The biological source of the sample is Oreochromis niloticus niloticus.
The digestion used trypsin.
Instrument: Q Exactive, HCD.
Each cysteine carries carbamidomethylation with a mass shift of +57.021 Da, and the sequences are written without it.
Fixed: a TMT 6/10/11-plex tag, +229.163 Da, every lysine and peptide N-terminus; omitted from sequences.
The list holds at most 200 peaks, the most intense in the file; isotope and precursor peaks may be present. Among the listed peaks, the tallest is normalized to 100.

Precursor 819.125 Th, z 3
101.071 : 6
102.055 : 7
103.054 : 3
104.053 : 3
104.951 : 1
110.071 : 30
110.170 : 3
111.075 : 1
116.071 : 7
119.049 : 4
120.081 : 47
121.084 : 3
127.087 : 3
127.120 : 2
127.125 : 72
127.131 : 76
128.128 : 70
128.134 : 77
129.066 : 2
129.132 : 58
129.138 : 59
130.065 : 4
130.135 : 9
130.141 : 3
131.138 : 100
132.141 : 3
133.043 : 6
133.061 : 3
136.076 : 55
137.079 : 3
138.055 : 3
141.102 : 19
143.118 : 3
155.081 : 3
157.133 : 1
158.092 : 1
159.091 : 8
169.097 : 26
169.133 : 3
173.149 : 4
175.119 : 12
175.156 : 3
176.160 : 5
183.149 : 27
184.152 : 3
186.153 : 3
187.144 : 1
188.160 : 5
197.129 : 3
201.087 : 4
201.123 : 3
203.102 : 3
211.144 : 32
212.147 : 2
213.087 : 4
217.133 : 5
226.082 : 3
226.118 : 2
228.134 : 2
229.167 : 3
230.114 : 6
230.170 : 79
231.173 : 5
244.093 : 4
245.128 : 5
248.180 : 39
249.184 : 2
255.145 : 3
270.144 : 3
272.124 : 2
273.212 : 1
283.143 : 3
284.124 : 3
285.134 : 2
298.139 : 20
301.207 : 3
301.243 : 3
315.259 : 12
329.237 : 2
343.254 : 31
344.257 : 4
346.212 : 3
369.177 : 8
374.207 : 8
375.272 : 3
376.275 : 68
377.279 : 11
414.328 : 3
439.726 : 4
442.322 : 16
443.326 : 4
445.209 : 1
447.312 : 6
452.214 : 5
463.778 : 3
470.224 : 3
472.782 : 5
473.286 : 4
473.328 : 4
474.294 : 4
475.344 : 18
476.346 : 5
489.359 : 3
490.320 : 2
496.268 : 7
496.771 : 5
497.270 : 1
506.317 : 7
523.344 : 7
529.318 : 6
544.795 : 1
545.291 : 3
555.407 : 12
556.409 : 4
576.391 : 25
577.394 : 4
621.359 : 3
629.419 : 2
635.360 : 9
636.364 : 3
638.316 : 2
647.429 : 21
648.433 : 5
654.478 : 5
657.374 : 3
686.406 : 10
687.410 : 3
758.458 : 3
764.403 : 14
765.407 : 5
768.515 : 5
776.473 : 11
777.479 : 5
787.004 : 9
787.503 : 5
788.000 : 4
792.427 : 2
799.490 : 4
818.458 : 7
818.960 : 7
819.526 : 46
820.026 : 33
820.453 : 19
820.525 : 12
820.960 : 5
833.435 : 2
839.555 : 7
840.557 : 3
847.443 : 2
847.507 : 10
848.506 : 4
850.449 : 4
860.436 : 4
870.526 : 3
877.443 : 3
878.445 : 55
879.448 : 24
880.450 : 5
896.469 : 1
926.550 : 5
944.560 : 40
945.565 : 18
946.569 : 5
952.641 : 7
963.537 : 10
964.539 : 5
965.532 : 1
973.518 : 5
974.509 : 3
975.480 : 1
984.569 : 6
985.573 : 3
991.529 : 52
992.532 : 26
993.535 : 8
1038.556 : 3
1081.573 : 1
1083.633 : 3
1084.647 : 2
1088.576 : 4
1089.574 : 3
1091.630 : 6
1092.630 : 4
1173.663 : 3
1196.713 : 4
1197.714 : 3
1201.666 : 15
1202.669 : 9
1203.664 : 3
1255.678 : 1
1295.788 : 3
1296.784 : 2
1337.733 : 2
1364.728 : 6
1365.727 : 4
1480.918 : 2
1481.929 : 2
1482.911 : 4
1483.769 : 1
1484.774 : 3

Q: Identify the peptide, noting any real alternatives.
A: LYEENLPLYFPAEATVK - 99%

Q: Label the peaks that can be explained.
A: 102.055: immonium E | 120.081: immonium F | 121.084: immonium F M+1 | 127.120: reporter ion | 127.125: reporter ion | 127.131: reporter ion | 128.128: reporter ion | 128.134: reporter ion | 129.132: reporter ion | 129.138: reporter ion | 130.135: reporter ion | 130.141: reporter ion | 131.138: reporter ion | 132.141: reporter ion M+1 | 136.076: immonium Y | 137.079: immonium Y M+1 | 141.102: internal PA-CO | 169.097: internal PA | 183.149: internal LP-CO | 184.152: internal LP-CO M+1 | 201.087: internal AE | 201.123: internal TV | 211.144: internal LP | 212.147: internal LP M+1 | 217.133: internal FP-CO | 226.082: internal EN-H2O | 228.134: internal NL | 230.170: intact tag | 231.173: intact tag M+1 | 244.093: internal EN | 245.128: internal FP | 272.124: internal AEA | 298.139: internal PAE | 315.259: a1 | 343.254: b1 | 344.257: b1 M+1 | 369.177: internal PAEA | 374.207: internal PLY | 376.275: y1 | 377.279: y1 M+1 | 445.209: internal FPAE | 463.778: y7-H2O++ | 470.224: internal PAEAT | 472.782: y7++ | 473.286: y7++ M+1 | 475.344: y2 | 476.346: y2 M+1 | 506.317: b2 | 576.391: y3 | 577.394: y3 M+1 | 629.419: y4-H2O | 635.360: b3 | 636.364: b3 M+1 | 647.429: y4 | 648.433: y4 M+1 | 758.458: y5-H2O | 764.403: b4 | 765.407: b4 M+1 | 776.473: y5 | 777.479: y5 M+1 | 847.507: y6 | 848.506: y6 M+1 | 850.449: a5 | 860.436: b5-H2O | 878.445: b5 | 879.448: b5 M+1 | 880.450: b5 M+2 | 926.550: y7-H2O | 944.560: y7 | 945.565: y7 M+1 | 946.569: y7 M+2 | 963.537: a6 | 964.539: a6 M+1 | 973.518: b6-H2O | 974.509: b6-NH3 | 991.529: b6 | 992.532: b6 M+1 | 993.535: b6 M+2 | 1088.576: b7 | 1089.574: b7 M+1 | 1091.630: y8 | 1092.630: y8 M+1 | 1173.663: a8 | 1201.666: b8 | 1202.669: b8 M+1 | 1203.664: b8 M+2 | 1364.728: b9 | 1365.727: b9 M+1

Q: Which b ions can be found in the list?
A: b1, b2, b3, b4, b5, b6, b7, b8 and b9.

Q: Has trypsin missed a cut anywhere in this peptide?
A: None were missed.

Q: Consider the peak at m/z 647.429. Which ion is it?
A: m/z: 647.429 | Ion: y4 | Description: the last 4 residues (ATVK), charge 1+

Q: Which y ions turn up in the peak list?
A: y1, y2, y3, y4, y5, y6, y7 and y8.